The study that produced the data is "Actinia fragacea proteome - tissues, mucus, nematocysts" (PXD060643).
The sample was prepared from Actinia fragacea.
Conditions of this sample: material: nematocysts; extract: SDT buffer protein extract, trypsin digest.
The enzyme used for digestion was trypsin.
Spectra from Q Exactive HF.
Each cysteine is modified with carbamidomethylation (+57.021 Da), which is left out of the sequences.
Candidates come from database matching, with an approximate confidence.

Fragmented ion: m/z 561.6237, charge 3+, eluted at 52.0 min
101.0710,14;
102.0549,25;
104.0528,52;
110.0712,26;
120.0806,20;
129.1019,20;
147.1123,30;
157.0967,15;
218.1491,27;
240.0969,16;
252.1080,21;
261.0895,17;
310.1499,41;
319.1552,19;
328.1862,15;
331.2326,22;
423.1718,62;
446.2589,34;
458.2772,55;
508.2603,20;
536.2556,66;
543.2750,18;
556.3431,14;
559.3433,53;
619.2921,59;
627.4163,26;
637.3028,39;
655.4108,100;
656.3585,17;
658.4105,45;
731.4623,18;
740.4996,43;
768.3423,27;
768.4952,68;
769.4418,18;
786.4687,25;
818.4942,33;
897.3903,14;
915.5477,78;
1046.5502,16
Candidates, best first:
- HNGNITMEQVIDIAK (99%)
Modified residues: none
Elemental formula: C71H119N21O24S
Precursor mass error: +2.1 ppm
Explained intensity: 56%
Cleavages seen: 12 of 14
Observed mass: 1681.849 Da
Residues the ladder does not order: H1-N2, G3-N4
Fragment matches: 101.0710 (Imm-Q); 102.0549 (Imm-E); 104.0528 (Imm-M); 110.0712 (Imm-H); 129.1019 (y1-18); 147.1123 (y1); 218.1491 (y2); 252.1080 (b2); 261.0895 (internal-ME); 310.1499 (b6-18^2); 319.1552 (b6^2); 328.1862 (internal-VID); 331.2326 (y3); 423.1718 (b4); 446.2589 (y4); 508.2603 (a5); 536.2556 (b5); 559.3433 (y5); 637.3028 (b6); 658.4105 (y6); 768.3423 (b7); 769.4418 (y7-17); 786.4687 (y7); 897.3903 (b8); 1046.5502 (y9)